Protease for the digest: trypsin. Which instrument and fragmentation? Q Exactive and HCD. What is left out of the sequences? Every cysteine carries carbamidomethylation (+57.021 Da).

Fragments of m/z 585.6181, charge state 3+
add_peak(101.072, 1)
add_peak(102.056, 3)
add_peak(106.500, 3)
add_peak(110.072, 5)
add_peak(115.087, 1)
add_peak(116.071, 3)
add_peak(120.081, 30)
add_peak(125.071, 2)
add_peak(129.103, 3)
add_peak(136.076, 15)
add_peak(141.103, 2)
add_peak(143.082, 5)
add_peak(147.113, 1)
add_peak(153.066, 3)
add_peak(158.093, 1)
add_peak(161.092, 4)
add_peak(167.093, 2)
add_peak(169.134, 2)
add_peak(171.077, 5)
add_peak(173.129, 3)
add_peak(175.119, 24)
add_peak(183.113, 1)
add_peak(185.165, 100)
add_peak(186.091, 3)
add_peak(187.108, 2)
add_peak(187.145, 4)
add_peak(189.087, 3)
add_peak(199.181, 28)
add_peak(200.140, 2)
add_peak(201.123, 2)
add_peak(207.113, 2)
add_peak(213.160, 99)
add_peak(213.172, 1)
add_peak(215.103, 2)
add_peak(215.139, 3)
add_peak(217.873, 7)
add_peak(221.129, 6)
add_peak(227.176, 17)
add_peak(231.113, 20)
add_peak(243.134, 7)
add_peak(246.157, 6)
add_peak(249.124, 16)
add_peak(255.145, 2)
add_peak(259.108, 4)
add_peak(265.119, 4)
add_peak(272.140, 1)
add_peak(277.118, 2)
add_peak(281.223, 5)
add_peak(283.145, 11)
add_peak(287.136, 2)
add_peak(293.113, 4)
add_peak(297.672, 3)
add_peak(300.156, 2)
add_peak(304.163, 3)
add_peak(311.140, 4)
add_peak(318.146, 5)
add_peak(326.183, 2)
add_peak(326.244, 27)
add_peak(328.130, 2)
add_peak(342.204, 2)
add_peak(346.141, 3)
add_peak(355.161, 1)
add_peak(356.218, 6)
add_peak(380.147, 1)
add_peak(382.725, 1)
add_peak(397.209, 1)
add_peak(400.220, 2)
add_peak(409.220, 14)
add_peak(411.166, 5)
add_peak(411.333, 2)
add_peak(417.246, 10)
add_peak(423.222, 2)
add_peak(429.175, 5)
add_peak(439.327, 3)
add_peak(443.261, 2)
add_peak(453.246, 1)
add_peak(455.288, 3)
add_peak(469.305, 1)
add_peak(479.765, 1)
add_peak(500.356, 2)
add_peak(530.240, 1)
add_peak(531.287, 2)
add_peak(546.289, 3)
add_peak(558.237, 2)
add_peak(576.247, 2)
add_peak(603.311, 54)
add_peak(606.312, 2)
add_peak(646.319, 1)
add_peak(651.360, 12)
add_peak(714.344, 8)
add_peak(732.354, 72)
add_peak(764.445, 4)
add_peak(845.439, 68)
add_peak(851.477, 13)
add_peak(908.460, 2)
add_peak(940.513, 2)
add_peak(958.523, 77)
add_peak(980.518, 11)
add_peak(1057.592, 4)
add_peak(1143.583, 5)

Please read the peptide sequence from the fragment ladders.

The neutral mass is 1753.832 Da for the 3+ precursor at m/z 585.6181.

The y-ion series, read from the C-terminus, with a start of 19.018 (water plus a proton):
y1 175.119: +156.101 = R
y2 246.157: +71.038 = A
y3 409.220: +163.063 = Y
y(n) 651.360: +242.140 = a gap consistent with E + L/I, or K + N
y(n) 764.445: +113.085 = L/I
y(n) 851.477: +87.032 = S
y(n) 980.518: +129.041 = E
y(n) 1143.583: +163.065 = Y
What is left from the last y ion to MH+: 611.26 = residues left unassigned

So far the sequence reads [gap 611.26]YESL[gap 242.140]YAR, with masses in place of the unread parts. Any L could be I.

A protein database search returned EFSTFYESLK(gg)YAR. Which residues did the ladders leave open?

Gap 611.26 -> EFSTF (611.259)
Gap 242.140 -> K(gg) (242.138)
The whole peptide comes to 1753.831 Da, against 1753.832 measured.

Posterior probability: 99%
Fragment matches: 175.119: y1, 246.157: y2, 409.220: y3, 651.360: y4, 326.183: y4++, 764.445: y5, 382.725: y5++, 851.477: y6, 980.518: y7, 1143.583: y8, 277.118: b2, 158.093: y1-NH3, 259.108: b2-H2O, 346.141: b3-H2O, 102.056: a1, 249.124: a2, 120.081: immonium F, 136.076: immonium Y
Likely also present: LVILEGELER, 2+, precursor 585.84. Ions: 213.160: b2, 304.163: y2, 326.244: b3, 417.246: y3, 439.327: b4, 546.289: y4, 603.311: y5, 732.354: y6, 845.439: y7, 958.523: y8, 1057.592: y9